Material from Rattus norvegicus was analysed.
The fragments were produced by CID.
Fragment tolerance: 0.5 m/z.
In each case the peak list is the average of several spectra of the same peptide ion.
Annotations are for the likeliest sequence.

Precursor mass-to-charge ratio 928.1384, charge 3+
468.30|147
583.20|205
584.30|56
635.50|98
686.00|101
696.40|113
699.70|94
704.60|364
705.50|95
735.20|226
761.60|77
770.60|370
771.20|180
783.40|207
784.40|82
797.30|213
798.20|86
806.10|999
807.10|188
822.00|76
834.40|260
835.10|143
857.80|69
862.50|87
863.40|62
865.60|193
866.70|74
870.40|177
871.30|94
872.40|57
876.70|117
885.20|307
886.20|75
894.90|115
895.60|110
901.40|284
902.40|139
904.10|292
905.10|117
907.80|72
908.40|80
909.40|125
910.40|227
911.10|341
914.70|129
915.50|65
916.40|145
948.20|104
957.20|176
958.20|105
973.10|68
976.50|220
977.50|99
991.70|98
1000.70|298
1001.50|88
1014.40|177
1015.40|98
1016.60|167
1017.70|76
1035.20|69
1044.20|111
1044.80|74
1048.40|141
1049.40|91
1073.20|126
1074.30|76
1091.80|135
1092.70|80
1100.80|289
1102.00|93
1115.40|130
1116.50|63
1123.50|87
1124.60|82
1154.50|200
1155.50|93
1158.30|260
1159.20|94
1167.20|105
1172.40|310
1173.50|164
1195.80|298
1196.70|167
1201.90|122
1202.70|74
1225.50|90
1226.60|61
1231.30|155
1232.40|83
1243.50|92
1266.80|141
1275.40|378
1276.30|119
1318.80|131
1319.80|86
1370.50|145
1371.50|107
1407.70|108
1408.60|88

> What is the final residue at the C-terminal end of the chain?
Lysine, symbol K.

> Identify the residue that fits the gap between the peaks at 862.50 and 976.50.
Spacing 114.00 -> asparagine (N), residue mass 114.04.

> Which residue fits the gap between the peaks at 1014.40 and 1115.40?
Observed difference: 101.00. Matching residue: threonine (T). Residue mass: 101.05.

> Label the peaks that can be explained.
468.30 -> y4, 583.20 -> y5 +D, 696.40 -> y6 +L, 783.40 -> y7 +S, 870.40 -> y8 +S, 1014.40 -> y10 +SG, 1115.40 -> y11 +T, 1172.40 -> y12 +G, 1243.50 -> y13 +A, 904.10 -> y20++, 862.50 -> b8, 976.50 -> b9 +N, 635.50 -> b12++ +PPV, 770.60 -> b16++, 806.10 -> b17++ +A, 834.40 -> b18++ +G, 885.20 -> b19++ +T, 957.20 -> b21++ +SG, 1000.70 -> b22++ +S, 1044.20 -> b23++ +S, 1100.80 -> b24++ +L, 1158.30 -> b25++ +D, 1275.40 -> b27++ +SF, 1318.80 -> b28++ +S, 909.40 -> y9-H2O, 910.40 -> y9-NH3, 1154.50 -> y12-H2O, 761.60 -> b16-H2O++, 1035.20 -> b23-H2O++, 584.30 -> y5 isotope, 784.40 -> y7 isotope, 863.40 -> b8 isotope, 871.30 -> y8 isotope, 977.50 -> b9 isotope, 1015.40 -> y10 isotope, 1116.50 -> y11 isotope, 1173.50 -> y12 isotope

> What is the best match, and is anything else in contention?
TSLPQHVVNPPVGAAAAGTSGSSLDSFSK
Posterior probability: 0.99